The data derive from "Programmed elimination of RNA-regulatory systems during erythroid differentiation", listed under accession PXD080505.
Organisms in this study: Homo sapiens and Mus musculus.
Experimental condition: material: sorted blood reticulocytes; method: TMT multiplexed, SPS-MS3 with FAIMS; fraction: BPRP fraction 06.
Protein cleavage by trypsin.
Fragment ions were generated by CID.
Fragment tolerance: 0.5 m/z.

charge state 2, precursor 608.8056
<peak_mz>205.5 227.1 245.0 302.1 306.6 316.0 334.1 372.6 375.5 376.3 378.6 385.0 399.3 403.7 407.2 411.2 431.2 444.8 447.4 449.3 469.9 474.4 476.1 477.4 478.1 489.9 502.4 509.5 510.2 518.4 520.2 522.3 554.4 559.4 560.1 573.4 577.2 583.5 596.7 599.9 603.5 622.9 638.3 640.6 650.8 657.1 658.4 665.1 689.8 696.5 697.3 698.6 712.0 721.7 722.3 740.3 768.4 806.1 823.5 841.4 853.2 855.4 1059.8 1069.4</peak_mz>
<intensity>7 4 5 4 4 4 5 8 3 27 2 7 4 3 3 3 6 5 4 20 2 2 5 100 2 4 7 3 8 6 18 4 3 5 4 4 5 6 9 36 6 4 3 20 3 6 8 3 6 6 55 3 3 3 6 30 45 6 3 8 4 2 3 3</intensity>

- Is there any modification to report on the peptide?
  Yes, specifically a TMT 6/10/11-plex tag on K9.

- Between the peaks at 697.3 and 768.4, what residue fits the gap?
  The two peaks differ by 71.1; this matches alanine (A), residue mass 71.0.

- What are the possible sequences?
  FGEDAGYTK[+229.1629]
Confidence: 99%
Other possibilities: none found

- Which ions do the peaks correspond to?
  334.1 → b3
376.3 → y1
431.2 → b4-H2O
449.3 → b4
477.4 → y2
520.2 → b5
577.2 → b6
599.9 → precursor-H2O^2
640.6 → y3
697.3 → y4
722.3 → b7-H2O
740.3 → b7
768.4 → y5
823.5 → b8-H2O
841.4 → b8

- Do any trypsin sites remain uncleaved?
  No missed sites.

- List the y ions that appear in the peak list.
  y1, y2, y3, y4 and y5.

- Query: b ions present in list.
  b3, b4, b5, b6, b7 and b8.

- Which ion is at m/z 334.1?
  The ion observed at m/z 334.1 is b3. It represents the first 3 residues (FGE), charge 1+.